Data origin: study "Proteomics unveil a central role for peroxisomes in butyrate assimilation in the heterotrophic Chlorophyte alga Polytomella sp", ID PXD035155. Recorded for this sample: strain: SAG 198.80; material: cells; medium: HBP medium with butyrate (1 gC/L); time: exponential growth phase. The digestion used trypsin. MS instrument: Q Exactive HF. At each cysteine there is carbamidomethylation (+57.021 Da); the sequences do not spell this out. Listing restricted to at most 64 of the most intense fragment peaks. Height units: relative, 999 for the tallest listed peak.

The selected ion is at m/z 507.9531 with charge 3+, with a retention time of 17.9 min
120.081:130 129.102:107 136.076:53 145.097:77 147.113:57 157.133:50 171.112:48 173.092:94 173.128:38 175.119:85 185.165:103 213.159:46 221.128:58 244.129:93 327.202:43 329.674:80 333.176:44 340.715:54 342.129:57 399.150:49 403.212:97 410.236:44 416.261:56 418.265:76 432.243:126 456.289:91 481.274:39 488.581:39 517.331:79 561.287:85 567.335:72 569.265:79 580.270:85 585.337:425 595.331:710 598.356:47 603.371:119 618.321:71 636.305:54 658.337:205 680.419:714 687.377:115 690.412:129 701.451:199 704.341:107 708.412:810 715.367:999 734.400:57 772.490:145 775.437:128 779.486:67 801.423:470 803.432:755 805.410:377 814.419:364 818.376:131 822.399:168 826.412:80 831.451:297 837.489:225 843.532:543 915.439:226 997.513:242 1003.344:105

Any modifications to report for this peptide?
Negative.

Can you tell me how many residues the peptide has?
Length: 15 residues.

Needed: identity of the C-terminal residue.
K = lysine.

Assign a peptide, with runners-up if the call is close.
NRIPGGIVGPEDVAK
Probability correct: 0.99

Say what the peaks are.
y1-H2O 129.102 | y1 147.113 | int. GGIV 327.202 | y6++ 329.674 | int. PED 342.129 | int. GPED 399.150 | y4 432.243 | b10++ 481.274 | y5 561.287 | a6 567.335 | b6 595.331 | y6 658.337 | a7 680.419 | b7-H2O 690.412 | b7 708.412 | y7 715.367 | y8 814.419

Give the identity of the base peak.
The identity of the m/z 715.367 peak is y7: the last 7 residues (GPEDVAK), charge 1+.

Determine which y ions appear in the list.
y1, y4, y5, y6, y7 and y8.

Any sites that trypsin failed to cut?
After R2; 1 in total.

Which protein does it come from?
Uncharacterized protein (PPAR00522_LOCUS22762, A0A7S0VNC2, Polytomella parva), residues 120 to 134 (not unique: other genes encoding it, 1).